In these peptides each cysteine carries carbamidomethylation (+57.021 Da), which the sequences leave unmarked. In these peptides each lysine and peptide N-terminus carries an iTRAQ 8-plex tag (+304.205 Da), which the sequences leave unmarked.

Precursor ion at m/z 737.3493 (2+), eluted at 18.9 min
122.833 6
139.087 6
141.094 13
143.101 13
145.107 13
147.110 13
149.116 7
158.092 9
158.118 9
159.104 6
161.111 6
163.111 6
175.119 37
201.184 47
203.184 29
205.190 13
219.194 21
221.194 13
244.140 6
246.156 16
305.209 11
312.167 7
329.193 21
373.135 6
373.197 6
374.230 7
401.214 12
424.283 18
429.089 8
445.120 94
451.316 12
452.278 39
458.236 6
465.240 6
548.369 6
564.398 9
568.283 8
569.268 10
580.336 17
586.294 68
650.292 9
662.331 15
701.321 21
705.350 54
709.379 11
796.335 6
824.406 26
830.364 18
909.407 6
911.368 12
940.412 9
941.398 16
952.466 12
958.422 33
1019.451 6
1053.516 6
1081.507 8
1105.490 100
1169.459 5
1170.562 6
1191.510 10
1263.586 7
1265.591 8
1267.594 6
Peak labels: y1 = 175.119; y2 = 246.156; y5 = 650.292; b1 = 452.278; b2 = 580.336; b3 = 709.379; b4 = 824.406; b5 = 952.466; b6 = 1081.507; y1-NH3 = 158.092; y3-CH4SO = 329.193; y4-CH4SO = 458.236; y5-CH4SO = 586.294; y6-CH4SO = 701.321; y7-CH4SO = 830.364; y8-CH4SO = 958.422; a1 = 424.283; a6 = 1053.516; p-CH4SO++ = 705.350; cleaved tag = 305.209
Candidate peptides:
1. FQEDQEM(ox)AR 99%
Calculated mass: 1472.6872 Da; Mass error: -2.2 ppm; Explained intensity: 41%; Bond coverage: 8 of 8

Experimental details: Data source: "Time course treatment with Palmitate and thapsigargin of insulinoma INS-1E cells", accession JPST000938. Biological source: Rattus rattus. The proteins were cleaved with trypsin. Precursors were fragmented using HCD; instrument: LTQ Orbitrap Velos.